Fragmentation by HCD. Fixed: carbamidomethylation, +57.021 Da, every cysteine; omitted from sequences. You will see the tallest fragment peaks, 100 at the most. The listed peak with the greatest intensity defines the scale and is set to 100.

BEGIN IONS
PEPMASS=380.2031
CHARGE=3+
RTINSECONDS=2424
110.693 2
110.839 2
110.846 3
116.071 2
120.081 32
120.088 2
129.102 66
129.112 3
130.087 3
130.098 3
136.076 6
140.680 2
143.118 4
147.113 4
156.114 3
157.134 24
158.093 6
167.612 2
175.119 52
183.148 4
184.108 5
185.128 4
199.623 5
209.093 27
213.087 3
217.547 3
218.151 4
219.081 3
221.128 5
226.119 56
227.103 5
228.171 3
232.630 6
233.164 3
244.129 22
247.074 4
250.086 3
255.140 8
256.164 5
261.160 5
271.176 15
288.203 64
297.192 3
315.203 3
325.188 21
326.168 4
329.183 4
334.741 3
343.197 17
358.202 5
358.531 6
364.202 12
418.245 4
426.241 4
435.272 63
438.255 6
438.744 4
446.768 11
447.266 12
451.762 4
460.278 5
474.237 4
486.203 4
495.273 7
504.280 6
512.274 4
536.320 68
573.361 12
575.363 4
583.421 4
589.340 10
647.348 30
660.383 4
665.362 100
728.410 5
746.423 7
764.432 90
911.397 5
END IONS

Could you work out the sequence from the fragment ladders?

For precursor m/z 380.2031 and charge 3+: neutral mass 1137.587 Da.

y ladder, read from the C-terminal end, beginning with water plus a proton (19.018):
y1 175.119: +156.101 = R
y2 288.203: +113.084 = L/I
y3 435.272: +147.069 = F
y4 536.320: +101.048 = T
y5 665.362: +129.042 = E
y6 764.432: +99.070 = V
Delta mass, final y ion to intact peptide (MH+): 374.16 = an unread stretch

Start at 1.007 (a proton) and follow the b series from the N-terminus:
b2 247.074: +246.067 = a gap, perhaps D + M
b4 474.237: +227.163 = a gap, perhaps K + V

Across the two ladders, b 247.074 to the complement of y 764.432: 128.10 = K

These steps get as far as [246.067]KVETFLR, leaving the gaps open. Mass does not tell L from I, so L stands for either.

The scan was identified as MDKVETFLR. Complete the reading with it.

The gap of 246.067 is MD, calculated 246.067.
Peptide mass: 1137.585 Da (calculated).

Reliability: 99%
Identified fragments: 175.119 y1; 288.203 y2; 435.272 y3; 536.320 y4; 665.362 y5; 764.432 y6; 446.768 y7^2; 504.280 y8^2; 247.074 b2; 474.237 b4; 158.093 y1-NH3; 271.176 y2-NH3; 418.245 y3-NH3; 647.348 y5-H2O; 746.423 y6-H2O; 438.255 y7-NH3^2; 495.273 y8-H2O^2; 219.081 a2; 228.171 int. KV; 233.164 int. FL-CO; 244.129 int. DK; 261.160 int. FL; 343.197 int. DKV; 120.081 immonium F; 447.266 y7^2 isotope